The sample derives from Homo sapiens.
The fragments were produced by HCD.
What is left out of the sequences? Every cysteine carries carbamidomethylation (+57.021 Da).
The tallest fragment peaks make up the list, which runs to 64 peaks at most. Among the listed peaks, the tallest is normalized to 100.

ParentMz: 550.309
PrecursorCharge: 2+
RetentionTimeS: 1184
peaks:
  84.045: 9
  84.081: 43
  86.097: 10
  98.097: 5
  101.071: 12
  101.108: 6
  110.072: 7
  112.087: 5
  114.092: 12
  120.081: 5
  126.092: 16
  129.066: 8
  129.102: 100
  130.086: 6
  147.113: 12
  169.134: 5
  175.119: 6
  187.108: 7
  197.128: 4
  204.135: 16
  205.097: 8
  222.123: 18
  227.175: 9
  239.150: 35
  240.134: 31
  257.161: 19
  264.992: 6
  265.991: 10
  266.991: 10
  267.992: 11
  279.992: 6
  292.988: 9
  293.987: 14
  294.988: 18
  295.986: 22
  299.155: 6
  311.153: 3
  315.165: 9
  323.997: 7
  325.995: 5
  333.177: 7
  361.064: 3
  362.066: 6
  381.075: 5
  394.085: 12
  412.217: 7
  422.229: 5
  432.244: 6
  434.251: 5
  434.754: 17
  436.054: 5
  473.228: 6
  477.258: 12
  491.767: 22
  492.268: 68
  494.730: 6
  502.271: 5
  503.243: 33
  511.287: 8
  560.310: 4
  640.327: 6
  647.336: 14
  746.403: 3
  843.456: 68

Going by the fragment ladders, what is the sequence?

Precursor at m/z 550.309 and 2+, hence neutral mass 1098.603 Da.

Stepping through the y ions from the C-terminus, beginning from water plus a proton (19.018):
y1 147.113: +128.095 = K
y2 204.135: +57.022 = G
y3 333.177: +129.042 = E
y4 432.244: +99.067 = V
y? 560.310: +128.066 = a gap consistent with Q, or A + G
y? 647.336: +87.026 = S
y? 746.403: +99.067 = V
y? 843.456: +97.053 = P
Step from the final y ion to the whole peptide (MH+): 256.15 = a gap consistent with K + Q

Result: {256.15}PVS{128.066}VEGK, incomplete where a mass is shown.

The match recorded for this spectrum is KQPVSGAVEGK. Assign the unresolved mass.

256.15 = KQ (calculated 256.154)
128.066 = GA (calculated 128.059)
Calculated mass 1098.603 Da; observed 1098.603 Da.

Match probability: 99%
Annotated peaks: 84.045 is Imm-E-H2O, 84.081 is Imm-K-NH3, 101.071 is Imm-Q, 101.108 is a1, 129.102 is y1-H2O, 130.086 is y1-NH3, 147.113 is y1, 187.108 is y2-NH3, 204.135 is y2, 239.150 is b2-H2O, 240.134 is b2-NH3, 257.161 is b2, 315.165 is y3-H2O, 333.177 is y3, 412.217 is QPVS internal, 422.229 is y9^2+, 432.244 is y4, 477.258 is b10^2+, 511.287 is PVSGAV internal, 560.310 is y6, 647.336 is y7, 746.403 is y8, 843.456 is y9